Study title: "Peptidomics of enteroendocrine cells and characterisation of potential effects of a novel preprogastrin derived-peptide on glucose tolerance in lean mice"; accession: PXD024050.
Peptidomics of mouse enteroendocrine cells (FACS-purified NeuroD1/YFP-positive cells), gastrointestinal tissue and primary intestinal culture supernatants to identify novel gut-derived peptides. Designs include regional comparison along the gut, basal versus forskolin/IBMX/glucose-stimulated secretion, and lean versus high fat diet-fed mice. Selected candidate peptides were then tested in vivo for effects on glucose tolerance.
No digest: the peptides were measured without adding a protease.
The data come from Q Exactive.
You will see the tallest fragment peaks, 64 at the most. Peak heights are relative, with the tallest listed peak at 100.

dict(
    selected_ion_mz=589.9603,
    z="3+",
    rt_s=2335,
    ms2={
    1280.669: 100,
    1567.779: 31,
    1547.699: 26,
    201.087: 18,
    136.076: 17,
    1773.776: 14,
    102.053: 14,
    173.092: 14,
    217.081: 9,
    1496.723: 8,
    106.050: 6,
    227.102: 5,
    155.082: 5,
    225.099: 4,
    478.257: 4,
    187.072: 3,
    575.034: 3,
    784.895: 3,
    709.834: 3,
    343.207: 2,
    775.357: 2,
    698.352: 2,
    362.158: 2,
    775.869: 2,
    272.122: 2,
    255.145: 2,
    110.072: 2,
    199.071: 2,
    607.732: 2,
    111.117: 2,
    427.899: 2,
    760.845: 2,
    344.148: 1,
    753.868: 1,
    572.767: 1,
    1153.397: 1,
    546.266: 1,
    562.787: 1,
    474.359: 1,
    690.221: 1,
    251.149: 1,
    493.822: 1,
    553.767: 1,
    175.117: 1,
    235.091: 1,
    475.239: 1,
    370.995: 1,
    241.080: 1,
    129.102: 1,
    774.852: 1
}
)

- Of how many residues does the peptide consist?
  Number of residues: 16.

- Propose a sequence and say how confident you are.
  AEATDPVEQRAQEAPR, probability 99%

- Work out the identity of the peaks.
  imm E at 102.053; a2 at 173.092; y1 at 175.117; internal TD-H2O at 199.071; b2 at 201.087; internal TD at 217.081; y2-NH3 at 255.145; b3 at 272.122; y3 at 343.207; y8 2+ at 478.257; y12 2+ at 698.352; y14-NH3 2+ at 775.869; y11 at 1280.669; y14 at 1567.779

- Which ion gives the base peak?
  The peak at m/z 1280.669 comes from y11, that is, the last 11 residues (PVEQRAQEAPR), charge 1+.

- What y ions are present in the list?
  y1, y3, y8, y11, y12 and y14.